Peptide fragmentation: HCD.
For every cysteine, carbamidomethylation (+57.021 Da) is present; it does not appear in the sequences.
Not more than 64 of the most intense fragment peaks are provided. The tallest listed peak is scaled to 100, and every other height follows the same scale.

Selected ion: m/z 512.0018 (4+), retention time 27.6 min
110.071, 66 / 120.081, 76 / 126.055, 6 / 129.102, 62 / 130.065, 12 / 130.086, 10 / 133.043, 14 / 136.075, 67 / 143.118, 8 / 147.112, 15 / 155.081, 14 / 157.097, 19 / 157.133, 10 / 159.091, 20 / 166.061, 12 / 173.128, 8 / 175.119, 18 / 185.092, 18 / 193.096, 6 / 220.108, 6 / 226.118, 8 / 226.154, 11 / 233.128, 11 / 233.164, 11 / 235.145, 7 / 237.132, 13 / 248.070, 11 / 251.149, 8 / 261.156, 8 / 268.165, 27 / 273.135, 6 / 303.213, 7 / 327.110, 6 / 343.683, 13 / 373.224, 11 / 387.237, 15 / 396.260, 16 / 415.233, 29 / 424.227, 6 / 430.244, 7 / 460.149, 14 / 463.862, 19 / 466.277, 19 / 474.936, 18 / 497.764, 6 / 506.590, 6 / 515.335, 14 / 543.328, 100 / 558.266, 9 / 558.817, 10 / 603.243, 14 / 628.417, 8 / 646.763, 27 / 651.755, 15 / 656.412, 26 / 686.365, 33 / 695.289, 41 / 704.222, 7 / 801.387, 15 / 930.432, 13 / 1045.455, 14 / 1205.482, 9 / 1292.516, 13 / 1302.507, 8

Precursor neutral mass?
Evaluating 4 × (m/z − 1.00728) gives 2043.978 Da.

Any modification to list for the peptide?
No, there is none to report.

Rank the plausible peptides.
KPGIFIPSCDEDGYYRK
Estimated probability: 99%

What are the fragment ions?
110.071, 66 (none) / 120.081, 76 (imm. F) / 126.055, 6 (none) / 129.102, 62 (y1-H2O) / 130.065, 12 (none) / 130.086, 10 (y1-NH3) / 133.043, 14 (imm. C(cam)) / 136.075, 67 (imm. Y) / 143.118, 8 (none) / 147.112, 15 (y1) / 155.081, 14 (PG internal) / 157.097, 19 (PS-CO internal) / 157.133, 10 (none) / 159.091, 20 (none) / 166.061, 12 (none) / 173.128, 8 (none) / 175.119, 18 (none) / 185.092, 18 (PS internal) / 193.096, 6 (none) / 220.108, 6 (none) / 226.118, 8 (none) / 226.154, 11 (b2) / 233.128, 11 (none) / 233.164, 11 (none) / 235.145, 7 (none) / 237.132, 13 (none) / 248.070, 11 (SC internal) / 251.149, 8 (none) / 261.156, 8 (none) / 268.165, 27 (PGI internal) / 273.135, 6 (none) / 303.213, 7 (y2) / 327.110, 6 (none) / 343.683, 13 (y5++) / 373.224, 11 (none) / 387.237, 15 (none) / 396.260, 16 (b4) / 415.233, 29 (PGIF internal) / 424.227, 6 (none) / 430.244, 7 (none) / 460.149, 14 (PSCD internal) / 463.862, 19 (y11+++) / 466.277, 19 (y3) / 474.936, 18 (none) / 497.764, 6 (none) / 506.590, 6 (none) / 515.335, 14 (a5) / 543.328, 100 (b5) / 558.266, 9 (none) / 558.817, 10 (none) / 603.243, 14 (y9++) / 628.417, 8 (a6) / 646.763, 27 (y10++) / 651.755, 15 (none) / 656.412, 26 (b6) / 686.365, 33 (y5) / 695.289, 41 (y11++) / 704.222, 7 (PSCDED internal) / 801.387, 15 (y6) / 930.432, 13 (y7) / 1045.455, 14 (y8) / 1205.482, 9 (y9) / 1292.516, 13 (y10) / 1302.507, 8 (none)